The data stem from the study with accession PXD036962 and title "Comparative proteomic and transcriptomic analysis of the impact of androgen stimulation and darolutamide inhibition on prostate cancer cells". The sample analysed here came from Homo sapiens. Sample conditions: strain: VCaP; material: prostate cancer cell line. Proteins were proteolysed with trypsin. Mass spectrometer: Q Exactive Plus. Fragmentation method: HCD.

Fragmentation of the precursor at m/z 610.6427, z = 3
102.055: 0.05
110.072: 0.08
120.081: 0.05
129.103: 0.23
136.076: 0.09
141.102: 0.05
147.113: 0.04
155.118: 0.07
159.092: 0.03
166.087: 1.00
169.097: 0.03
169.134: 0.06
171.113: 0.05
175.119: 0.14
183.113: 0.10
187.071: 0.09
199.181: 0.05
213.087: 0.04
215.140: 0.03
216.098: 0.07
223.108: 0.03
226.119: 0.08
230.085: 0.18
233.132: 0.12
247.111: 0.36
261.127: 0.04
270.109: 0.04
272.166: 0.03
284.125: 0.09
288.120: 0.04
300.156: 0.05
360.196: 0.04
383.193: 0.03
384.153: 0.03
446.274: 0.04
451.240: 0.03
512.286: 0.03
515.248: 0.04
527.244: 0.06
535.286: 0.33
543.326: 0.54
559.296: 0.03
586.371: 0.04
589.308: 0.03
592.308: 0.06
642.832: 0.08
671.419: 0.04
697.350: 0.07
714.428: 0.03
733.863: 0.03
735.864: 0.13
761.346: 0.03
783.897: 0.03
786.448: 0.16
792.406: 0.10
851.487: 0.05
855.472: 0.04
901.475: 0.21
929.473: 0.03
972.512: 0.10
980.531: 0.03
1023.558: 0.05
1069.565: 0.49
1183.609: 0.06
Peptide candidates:
- VM[+15.9949]LGETNPADS[+27.9949]KPGTIR (prob. 0.90)
Formula: C76H128N22O28S; Monoisotopic mass: 1828.8989 Da; Precursor error: +4.0 ppm; Share of listed intensity explained: 62%; Backbone bonds with an ion: 12 of 16; Observed mass: 1828.906 Da; Residues whose order the peaks leave open: V1-M2, G4-E5, G14-I16
Marked peaks: y5+ (543.326); y10+ (1069.565); b2+ (247.111); y10++ (535.286); y8+ (901.475); y7+ (786.448); y1+ (175.119); y14++ (735.864); M[+15.9949]L-CO internal (233.132); y9+ (972.512); y15++ (792.406); b2-CH4SO+ (183.113); PAD internal (284.125); GE internal (187.071); y12++ (642.832); b7-CH4SO+ (697.350); TN internal (216.098); y11+ (1183.609); y11++ (592.308); PADS[+27.9949]K internal (527.244); immonium E (102.055); LG internal (171.113); PA-CO internal (141.102); LGE internal (300.156); y6+ (671.419); y4+ (446.274); GET internal (288.120); M[+15.9949]L internal (261.127); b3+ (360.196); GET-H2O internal (270.109); PA internal (169.097); y15-NH3++ (783.897); precursor-CH4SO+++ (589.308); b7+ (761.346); y5++ (272.166); y8++ (451.240); TI internal (215.140)